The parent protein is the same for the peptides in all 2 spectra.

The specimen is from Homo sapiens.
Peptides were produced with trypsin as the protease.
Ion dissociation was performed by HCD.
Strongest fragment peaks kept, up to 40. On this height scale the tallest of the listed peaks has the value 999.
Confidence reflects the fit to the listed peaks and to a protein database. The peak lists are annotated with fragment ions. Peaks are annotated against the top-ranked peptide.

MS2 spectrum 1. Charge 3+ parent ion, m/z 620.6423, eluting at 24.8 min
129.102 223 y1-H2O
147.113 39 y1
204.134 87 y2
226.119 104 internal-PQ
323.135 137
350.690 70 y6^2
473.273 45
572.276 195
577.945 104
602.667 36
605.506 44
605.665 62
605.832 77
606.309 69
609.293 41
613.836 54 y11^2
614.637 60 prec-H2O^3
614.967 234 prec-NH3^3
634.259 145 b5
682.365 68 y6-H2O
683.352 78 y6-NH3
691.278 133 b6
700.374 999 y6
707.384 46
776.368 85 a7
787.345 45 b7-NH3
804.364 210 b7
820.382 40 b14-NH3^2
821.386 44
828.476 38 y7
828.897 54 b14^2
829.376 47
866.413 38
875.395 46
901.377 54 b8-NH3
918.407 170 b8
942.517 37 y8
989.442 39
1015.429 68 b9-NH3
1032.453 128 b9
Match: [+43.0058]-GFRDDGLNNKPQRDGK, 99%

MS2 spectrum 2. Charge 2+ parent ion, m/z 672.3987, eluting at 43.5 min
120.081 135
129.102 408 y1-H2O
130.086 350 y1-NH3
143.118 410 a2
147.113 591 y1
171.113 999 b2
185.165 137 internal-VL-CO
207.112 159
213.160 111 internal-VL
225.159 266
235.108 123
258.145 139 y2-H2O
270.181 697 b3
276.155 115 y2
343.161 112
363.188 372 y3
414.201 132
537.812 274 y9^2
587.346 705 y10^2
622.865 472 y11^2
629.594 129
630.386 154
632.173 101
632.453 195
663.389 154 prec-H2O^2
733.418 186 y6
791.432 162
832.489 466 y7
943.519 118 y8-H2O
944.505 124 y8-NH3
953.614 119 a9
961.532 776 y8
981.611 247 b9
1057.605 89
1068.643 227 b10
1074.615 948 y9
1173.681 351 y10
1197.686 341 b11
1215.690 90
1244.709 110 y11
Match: VAVLEVRTISEK, 99%

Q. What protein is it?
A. MAX gene-associated protein (MGA, Q8IWI9).